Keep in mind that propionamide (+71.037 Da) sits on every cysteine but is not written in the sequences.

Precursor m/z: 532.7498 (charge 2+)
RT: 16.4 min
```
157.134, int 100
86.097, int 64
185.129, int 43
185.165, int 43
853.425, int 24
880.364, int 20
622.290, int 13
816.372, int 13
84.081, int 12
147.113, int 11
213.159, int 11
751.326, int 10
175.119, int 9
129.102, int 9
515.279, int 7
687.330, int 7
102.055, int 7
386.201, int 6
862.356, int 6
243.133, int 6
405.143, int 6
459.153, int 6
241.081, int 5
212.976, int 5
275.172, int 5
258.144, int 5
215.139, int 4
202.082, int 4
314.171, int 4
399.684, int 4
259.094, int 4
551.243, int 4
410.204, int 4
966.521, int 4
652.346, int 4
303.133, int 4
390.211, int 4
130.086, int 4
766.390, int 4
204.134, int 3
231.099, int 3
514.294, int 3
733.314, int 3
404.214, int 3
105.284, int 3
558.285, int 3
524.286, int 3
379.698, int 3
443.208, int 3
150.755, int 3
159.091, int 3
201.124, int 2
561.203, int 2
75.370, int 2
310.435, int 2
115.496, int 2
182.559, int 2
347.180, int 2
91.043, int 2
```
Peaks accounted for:
84.081: imm K-NH3
86.097: imm L/I
102.055: imm E
129.102: y1-H2O
130.086: y1-NH3
147.113: y1
157.134: a2
185.129: b2
215.139: int(LE-CO)
231.099: int(EE-CO)
241.081: int(EE-H2O)
243.133: int(LE)
258.144: y2-NH3
259.094: int(EE)
275.172: y2
303.133: y5-NH3²⁺
314.171: b3
386.201: y3-H2O
404.214: y3
405.143: int(M(ox)EQ)
443.208: b4
551.243: y4
558.285: y5-CH4SO
622.290: y5
687.330: y6-CH4SO
733.314: y6-H2O
751.326: y6
816.372: y7-CH4SO
862.356: y7-H2O
880.364: y7
Best hit: ALEEAM(ox)EQK (0.99)
Elemental formula: C43H73N11O18S | Calculated monoisotopic mass: 1063.4856 Da | Precursor error: -0.5 ppm | Cleavages seen: 7 of 8 | Order taken from the database: A1-L2

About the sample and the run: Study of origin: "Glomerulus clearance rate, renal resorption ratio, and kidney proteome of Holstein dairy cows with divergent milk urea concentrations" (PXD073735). This one is from Bos taurus. Experimental condition: strain: German Holstein; material: kidney cortex and medulla; medium: total mixed ration, 15% crude protein. The digesting enzyme was trypsin. MS instrument: Q Exactive HF.